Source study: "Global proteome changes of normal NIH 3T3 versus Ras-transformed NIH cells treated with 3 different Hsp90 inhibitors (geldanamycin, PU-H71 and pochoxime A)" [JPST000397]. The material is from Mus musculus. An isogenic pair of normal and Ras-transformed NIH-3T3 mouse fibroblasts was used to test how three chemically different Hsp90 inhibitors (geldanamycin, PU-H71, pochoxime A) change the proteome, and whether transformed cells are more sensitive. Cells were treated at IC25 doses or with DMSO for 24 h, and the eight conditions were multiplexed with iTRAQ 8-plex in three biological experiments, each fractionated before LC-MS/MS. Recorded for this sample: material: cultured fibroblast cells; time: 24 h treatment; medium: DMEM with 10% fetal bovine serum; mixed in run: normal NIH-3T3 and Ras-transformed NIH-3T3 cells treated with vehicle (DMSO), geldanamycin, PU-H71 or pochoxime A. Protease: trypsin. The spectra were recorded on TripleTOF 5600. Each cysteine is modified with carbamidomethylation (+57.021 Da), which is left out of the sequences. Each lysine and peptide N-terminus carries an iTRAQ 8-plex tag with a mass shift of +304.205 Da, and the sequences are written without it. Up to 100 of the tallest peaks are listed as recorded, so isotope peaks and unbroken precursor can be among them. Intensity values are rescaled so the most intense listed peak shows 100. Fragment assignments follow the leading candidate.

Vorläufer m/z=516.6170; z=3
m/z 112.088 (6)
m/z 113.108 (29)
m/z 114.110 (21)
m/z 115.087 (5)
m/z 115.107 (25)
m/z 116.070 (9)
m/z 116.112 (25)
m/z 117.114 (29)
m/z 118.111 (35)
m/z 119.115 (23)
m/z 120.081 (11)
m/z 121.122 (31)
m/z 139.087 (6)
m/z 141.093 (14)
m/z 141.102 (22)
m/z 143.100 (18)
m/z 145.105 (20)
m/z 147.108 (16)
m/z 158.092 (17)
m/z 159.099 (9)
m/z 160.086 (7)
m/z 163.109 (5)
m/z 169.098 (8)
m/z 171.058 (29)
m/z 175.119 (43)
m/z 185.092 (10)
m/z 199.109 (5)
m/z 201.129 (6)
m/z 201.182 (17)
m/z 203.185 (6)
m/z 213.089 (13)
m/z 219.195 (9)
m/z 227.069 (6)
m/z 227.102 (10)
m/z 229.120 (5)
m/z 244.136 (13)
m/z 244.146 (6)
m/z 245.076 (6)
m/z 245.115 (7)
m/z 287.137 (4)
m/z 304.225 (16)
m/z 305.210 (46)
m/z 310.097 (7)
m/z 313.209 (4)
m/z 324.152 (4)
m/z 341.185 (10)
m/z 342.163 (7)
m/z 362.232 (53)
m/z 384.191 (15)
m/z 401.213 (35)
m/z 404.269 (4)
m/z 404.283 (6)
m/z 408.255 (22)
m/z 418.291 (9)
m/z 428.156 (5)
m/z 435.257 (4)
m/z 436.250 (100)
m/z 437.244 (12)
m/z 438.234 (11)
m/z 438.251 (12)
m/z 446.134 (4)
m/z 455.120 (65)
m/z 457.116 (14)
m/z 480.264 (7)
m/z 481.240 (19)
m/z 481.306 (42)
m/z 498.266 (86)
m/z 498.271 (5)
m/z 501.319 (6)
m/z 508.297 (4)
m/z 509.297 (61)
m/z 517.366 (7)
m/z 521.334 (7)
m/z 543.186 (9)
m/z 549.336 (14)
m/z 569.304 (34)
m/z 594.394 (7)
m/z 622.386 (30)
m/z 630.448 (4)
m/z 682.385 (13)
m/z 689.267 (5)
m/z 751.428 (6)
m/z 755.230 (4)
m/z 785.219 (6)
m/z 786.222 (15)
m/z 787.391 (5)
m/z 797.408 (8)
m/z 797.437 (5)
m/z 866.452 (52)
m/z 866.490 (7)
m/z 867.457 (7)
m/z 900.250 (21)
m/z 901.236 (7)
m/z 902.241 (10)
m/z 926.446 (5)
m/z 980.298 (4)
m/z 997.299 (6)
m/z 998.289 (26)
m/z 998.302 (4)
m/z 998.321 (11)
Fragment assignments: 498.266 y4; 509.297 b2; 362.232 b1; 866.452 b5; 305.210 tag ion; 175.119 y1; 481.306 a2; 401.213 y3; 118.111 reporter; 569.304 y5; 121.122 reporter; 622.386 b3; 117.114 reporter; 113.108 reporter; 116.112 reporter; 115.107 reporter; 119.115 reporter; 114.110 reporter; 481.240 y4-NH3; 158.092 y1-NH3; 384.191 y3-NH3; 682.385 y6; 797.408 y7; 867.457 b5 M+1; 594.394 a3; 112.088 imm(R-NH3); 751.428 b4; 926.446 y8; 287.137 y2-NH3; 324.152 internal PPE
Sequence: GFLEDLAPPER, very strong
Intensity explained: 50%
Backbone bonds with an ion: 9 of 10
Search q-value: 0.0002
Source protein: Nuclear pore complex protein Nup98-Nup96 (Nup98, Q6PFD9)
Position in protein: 1668-1678
Measured neutral mass: 1546.829 Da
Stretches of unproven order: P9-E10